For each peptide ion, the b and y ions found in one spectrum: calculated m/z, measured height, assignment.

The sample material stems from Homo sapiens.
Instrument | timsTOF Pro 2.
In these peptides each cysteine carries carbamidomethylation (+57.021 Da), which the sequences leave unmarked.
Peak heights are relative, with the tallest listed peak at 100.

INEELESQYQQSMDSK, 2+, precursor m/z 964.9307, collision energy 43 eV
234.145 88 y2
349.172 59 y3
357.177 73 b3
480.212 55 y4
486.219 65 b4
567.244 94 y5
599.304 76 b5
695.303 43 y6
728.346 44 b6
815.378 59 b7
823.361 55 y7
943.437 28 b8
986.425 95 y8
1106.500 59 b9
1114.483 36 y9
1201.515 100 y10
1234.559 75 b10
1330.558 52 y11
1362.617 35 b11
1443.642 19 y12
1449.649 47 b12
1572.685 53 y13
1580.690 60 b13
1695.717 44 b14

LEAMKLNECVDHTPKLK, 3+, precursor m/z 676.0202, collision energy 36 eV
243.134 71 b2
314.171 99 b3
485.345 69 y4
586.392 51 y5
613.814 86 y10(2+)
686.391 52 b6
720.834 44 b12(2+)
723.451 68 y6
727.377 72 y12(2+)
791.424 63 y13(2+)
838.478 22 y7
883.932 99 b15(2+)
892.463 76 y15(2+)
937.547 38 y8
956.985 100 y16(2+)
1097.577 70 y9
1340.663 29 y11

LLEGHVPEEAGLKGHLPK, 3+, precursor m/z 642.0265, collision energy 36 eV
244.166 29 y2
340.216 36 y6(2+)
357.250 45 y3
425.269 16 y8(2+)
460.787 100 y9(2+)
550.298 39 b5
551.330 36 y5
638.356 78 y12(2+)
649.367 62 b6
679.425 28 y6
687.891 68 y13(2+)
746.420 11 b7
756.420 48 y14(2+)
784.415 41 b15(2+)
792.509 11 y7
840.957 36 b16(2+)
849.452 27 y16(2+)
849.531 20 y8
875.462 41 b8
905.994 36 y17(2+)
920.568 36 y9
1004.505 18 b9
1049.610 23 y10
1245.647 15 b12
1275.706 16 y12

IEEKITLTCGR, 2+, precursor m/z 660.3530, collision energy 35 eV
372.177 74 b3
493.219 81 y4
500.271 83 b4
606.303 38 y5
613.356 39 b5
707.350 34 y6
820.435 100 y7
827.487 33 b7
1077.572 37 y9
1206.615 44 y10

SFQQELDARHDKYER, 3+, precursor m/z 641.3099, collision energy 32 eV
491.225 33 b4
537.776 100 y8(2+)
595.320 52 y4
620.267 42 b5
651.831 46 y10(2+)
716.352 74 y11(2+)
780.382 70 y12(2+)
844.411 65 y13(2+)
917.945 78 y14(2+)
1075.517 35 b9

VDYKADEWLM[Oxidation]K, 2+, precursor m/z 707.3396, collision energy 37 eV
294.148 86 y2
407.232 61 y3
577.298 68 b5
593.312 100 y4
692.325 28 b6
722.354 81 y5
821.368 75 b7
837.381 67 y6
908.418 32 y7
1007.447 94 b8
1036.513 79 y8
1120.531 100 b9
1199.577 50 y9
1314.604 94 y10

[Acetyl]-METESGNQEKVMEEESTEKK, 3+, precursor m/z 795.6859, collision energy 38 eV
505.298 81 y4
620.223 50 b5
733.856 78 y12(2+)
797.885 55 y13(2+)
883.417 100 y15(2+)
926.933 75 y16(2+)
979.458 79 y8
991.455 41 y17(2+)
1041.978 70 y18(2+)
1106.500 70 y19(2+)

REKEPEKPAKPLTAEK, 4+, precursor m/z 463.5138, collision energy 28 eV
329.692 54 y6(2+)
414.246 30 b3
448.240 23 y4
449.243 66 b7(2+)
477.785 42 y9(2+)
533.288 100 b9(2+)
543.289 48 b4
561.324 51 y5
658.377 21 y6
769.384 25 b6
897.479 36 b7
954.562 32 y9

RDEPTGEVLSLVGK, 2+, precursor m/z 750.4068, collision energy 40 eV
503.319 73 y5
616.403 23 y6
785.342 60 b7
844.514 49 y8
884.411 47 b8
901.535 18 y9
997.495 72 b9
1002.583 41 y10
1084.527 42 b10
1197.611 20 b11
1228.678 100 y12
1296.679 41 b12
1353.701 7 b13

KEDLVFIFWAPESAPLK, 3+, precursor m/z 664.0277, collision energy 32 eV
258.145 8 b2
357.250 9 y3
366.700 6 b6(2+)
371.211 19 y7(2+)
373.172 3 b3
406.729 8 y8(2+)
423.242 11 b7(2+)
428.287 6 y4
486.256 5 b4
496.776 5 b8(2+)
499.769 5 y9(2+)
515.319 10 y5
573.303 6 y10(2+)
585.324 25 b5
589.816 4 b9(2+)
625.334 5 b10(2+)
644.361 9 y6
732.393 25 b6
741.414 100 y7
752.914 1 y13(2+)
812.451 45 y8
817.417 5 b14(2+)
845.477 28 b7
922.485 3 b16(2+)
992.545 35 b8
998.531 23 y9
1145.599 11 y10
1178.625 8 b9
1249.662 4 b10